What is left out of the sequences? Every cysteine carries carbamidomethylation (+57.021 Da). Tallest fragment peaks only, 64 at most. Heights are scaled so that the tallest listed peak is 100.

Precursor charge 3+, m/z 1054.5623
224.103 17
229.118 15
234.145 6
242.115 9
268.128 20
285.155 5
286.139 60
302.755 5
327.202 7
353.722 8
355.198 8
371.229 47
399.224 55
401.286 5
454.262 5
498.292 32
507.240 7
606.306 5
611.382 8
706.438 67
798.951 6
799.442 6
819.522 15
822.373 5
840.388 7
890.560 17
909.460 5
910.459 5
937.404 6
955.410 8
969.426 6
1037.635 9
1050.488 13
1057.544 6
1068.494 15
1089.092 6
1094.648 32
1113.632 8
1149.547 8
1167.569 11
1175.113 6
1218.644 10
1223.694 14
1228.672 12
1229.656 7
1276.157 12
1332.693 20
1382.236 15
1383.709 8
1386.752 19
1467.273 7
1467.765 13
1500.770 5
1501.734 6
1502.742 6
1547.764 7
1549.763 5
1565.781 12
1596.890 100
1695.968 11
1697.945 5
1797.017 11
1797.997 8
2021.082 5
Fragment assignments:
* 401.286 = y3
* 706.438 = y6
* 353.722 = y6^2
* 819.522 = y7
* 890.560 = y8
* 1037.635 = y9
* 1094.648 = y10
* 1223.694 = y11
* 1386.752 = y12
* 1596.890 = y14
* 798.951 = y14^2
* 1695.968 = y15
* 1797.017 = y16
* 2021.082 = y18
* 1089.092 = y20^2
* 1175.113 = y22^2
* 1218.644 = y23^2
* 1276.157 = y24^2
* 1332.693 = y25^2
* 1382.236 = y26^2
* 1467.273 = y28^2
* 229.118 = b2
* 286.139 = b3
* 399.224 = b4
* 498.292 = b5
* 611.382 = b6
* 1565.781 = b16
* 268.128 = b3-H2O
* 1547.764 = b16-H2O
* 371.229 = a4
* 1467.765 = y28^2 M+1
Proposed peptide: (+26)-TTGIVLDSGDGVSHTVPIYEGFALPHAILR
Estimated confidence: 80%

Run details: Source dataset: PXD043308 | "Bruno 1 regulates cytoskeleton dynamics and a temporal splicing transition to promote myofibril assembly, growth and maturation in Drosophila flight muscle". The sample is from Drosophila melanogaster. Dissected flight muscle (30 flies per sample) processed with iST kit (trypsin); peptides separated on 25 cm C18 nanoLC column, 100 min gradient; Q Exactive HF, data-dependent top-10 acquisition, label-free. Digestion: trypsin. Data were collected with HCD fragmentation on Q Exactive HF.